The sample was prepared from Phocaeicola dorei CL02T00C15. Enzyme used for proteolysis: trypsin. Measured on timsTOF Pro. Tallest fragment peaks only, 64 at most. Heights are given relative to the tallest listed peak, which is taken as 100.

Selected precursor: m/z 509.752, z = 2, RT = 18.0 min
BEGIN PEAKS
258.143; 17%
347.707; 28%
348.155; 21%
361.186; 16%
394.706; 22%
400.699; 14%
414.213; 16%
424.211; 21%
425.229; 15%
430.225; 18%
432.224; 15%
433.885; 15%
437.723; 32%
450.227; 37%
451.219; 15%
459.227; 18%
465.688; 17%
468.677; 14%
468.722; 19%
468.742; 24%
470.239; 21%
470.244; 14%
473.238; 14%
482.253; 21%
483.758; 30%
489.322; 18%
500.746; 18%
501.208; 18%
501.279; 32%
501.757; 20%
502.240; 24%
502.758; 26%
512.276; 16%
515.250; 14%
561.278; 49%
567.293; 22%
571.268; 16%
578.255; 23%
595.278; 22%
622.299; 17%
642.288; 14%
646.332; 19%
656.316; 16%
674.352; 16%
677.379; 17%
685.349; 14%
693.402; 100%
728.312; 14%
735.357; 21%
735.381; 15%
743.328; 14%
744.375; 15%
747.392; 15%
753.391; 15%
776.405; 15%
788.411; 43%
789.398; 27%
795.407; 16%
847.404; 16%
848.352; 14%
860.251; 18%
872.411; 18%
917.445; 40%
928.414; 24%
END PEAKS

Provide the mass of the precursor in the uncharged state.
Subtract 1.00728 from the m/z and multiply the result by 2: 1017.489 Da.

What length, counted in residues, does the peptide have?
It contains 8 residues.

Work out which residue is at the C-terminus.
Lysine, written K.

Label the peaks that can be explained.
394.706  y6^2+
414.213  int(IHY)
424.211  y3
450.227  y7-H2O^2+
459.227  y7^2+
500.746  precursor-H2O^2+
561.278  y4
578.255  b5-NH3
595.278  b5
674.352  y5
788.411  y6
917.445  y7

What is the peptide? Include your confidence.
TENIHYNK (almost certain)